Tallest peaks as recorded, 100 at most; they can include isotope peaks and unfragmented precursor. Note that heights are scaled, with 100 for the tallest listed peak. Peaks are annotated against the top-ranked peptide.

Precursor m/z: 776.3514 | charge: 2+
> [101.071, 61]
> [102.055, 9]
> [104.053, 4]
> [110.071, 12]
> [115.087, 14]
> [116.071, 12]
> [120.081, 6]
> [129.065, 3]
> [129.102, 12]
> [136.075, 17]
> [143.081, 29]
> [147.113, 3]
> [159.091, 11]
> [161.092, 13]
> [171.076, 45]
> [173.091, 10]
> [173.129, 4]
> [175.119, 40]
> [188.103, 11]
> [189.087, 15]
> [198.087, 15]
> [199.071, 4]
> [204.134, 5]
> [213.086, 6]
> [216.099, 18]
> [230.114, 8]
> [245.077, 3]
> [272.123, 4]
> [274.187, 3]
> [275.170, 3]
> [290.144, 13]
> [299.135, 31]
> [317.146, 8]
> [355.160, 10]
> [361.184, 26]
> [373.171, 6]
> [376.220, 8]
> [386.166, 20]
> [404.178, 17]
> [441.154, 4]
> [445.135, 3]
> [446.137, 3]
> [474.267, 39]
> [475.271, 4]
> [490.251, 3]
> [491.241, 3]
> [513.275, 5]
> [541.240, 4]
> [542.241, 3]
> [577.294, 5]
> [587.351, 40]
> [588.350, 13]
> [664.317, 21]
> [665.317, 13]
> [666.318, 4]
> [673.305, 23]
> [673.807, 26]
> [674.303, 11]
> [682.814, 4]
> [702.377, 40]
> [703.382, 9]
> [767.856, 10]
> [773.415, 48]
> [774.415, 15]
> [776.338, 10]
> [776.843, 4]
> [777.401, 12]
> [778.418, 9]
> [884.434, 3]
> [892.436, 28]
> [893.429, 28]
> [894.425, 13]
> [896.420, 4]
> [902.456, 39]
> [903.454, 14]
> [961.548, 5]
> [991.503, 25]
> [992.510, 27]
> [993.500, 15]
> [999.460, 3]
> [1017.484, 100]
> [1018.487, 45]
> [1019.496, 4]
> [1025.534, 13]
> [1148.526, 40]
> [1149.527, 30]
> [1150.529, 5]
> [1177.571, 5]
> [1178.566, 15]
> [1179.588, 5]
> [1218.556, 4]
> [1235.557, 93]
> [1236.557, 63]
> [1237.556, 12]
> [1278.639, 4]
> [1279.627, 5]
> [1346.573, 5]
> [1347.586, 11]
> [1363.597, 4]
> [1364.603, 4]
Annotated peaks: 175.12 y1 +R, 290.14 y2 +D, 361.18 y3 +A, 474.27 y4 +L, 587.35 y5 +I, 702.38 y6 +D, 773.42 y7 +A, 902.46 y8 +E, 1017.48 y9 +D, 1148.53 y10 +M, 1235.56 y11 +S, 189.09 b2 +ST, 317.15 b3 +Q, 404.18 b4 +S, 673.31 y12-H2O^2, 171.08 b2-H2O, 299.14 b3-H2O, 386.17 b4-H2O, 161.09 a2, 188.10 int QS-CO, 198.09 int QS-H2O, 216.10 int QS, 230.11 int TQ, 245.08 int DE, 101.07 immonium Q, 102.06 immonium E, 104.05 immonium M, 475.27 y4+i, 588.35 y5+i, 673.81 y12-H2O^2+i, 674.30 y12-H2O^2+2i, 703.38 y6+i, 774.42 y7+i, 903.45 y8+i, 1018.49 y9+i, 1019.50 y9+2i, 1149.53 y10+i, 1150.53 y10+2i, 1236.56 y11+i, 1237.56 y11+2i
Hits:
1. STQSMDEADILADR (0.99)
Mods: none
Molecular formula: C61H102N18O27S
Monoisotopic mass: 1550.6883 Da
Precursor error: -0.0 ppm
Intensity explained: 67%
Order not fixed by the main ion series: S1-T2
Another precursor seems to contribute: AAETWVDISSNTAGK (2+), giving 143.08 b2, 147.11 y1, 204.13 y2, 272.12 b3, 275.17 y3, 373.17 b4, 376.22 y4, 577.29 y6, 892.44 y9, 991.50 y10, 1278.64 y12

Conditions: The sample was sourced from Homo sapiens. Sample conditions: method: Q Exactive, LC-MS/MS. Ion dissociation was performed by HCD.